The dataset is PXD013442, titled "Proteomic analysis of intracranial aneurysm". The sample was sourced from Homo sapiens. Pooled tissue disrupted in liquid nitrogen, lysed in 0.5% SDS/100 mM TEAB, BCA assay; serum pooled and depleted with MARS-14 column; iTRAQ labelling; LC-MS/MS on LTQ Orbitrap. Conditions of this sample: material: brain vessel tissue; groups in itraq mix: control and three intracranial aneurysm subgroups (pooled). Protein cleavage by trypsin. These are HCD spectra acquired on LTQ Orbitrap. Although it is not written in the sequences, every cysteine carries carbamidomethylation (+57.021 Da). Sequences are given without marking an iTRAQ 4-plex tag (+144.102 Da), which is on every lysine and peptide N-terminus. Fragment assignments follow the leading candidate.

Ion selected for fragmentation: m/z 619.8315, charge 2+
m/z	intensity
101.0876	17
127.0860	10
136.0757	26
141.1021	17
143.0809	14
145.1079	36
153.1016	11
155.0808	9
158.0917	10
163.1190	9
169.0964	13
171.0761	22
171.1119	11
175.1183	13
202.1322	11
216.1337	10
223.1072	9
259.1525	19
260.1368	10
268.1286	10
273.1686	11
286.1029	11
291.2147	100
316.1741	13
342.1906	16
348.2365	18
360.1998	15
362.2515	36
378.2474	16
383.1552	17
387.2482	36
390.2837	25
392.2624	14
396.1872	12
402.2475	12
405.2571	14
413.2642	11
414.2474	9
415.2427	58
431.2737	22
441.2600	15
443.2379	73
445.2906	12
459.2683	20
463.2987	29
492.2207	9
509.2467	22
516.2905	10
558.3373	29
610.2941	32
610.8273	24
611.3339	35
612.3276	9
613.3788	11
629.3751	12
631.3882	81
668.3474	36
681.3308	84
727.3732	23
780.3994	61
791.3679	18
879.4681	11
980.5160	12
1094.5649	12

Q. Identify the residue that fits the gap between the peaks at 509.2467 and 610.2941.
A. Difference 101.0474, in line with threonine (T) (residue mass 101.0477).

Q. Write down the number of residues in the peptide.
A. 11 residues in total.

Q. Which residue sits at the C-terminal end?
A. Arginine (R)

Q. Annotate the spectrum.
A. 136.0757 is immonium Y | 145.1079 is intact tag | 158.0917 is y1-17 | 175.1183 is y1 | 259.1525 is b1 | 342.1906 is b2-18 | 360.1998 is b2 | 431.2737 is a3 | 441.2600 is b3-18 | 459.2683 is b3 | 492.2207 is y5-17 | 509.2467 is y5 | 558.3373 is b4 | 610.2941 is y6 | 610.8273 is parent-18^2+ | 611.3339 is parent-18^2+ isotope | 629.3751 is b5 | 681.3308 is y7 | 780.3994 is y8 | 879.4681 is y9 | 980.5160 is y10

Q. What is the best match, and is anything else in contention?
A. NTVVATGGYGR (secure)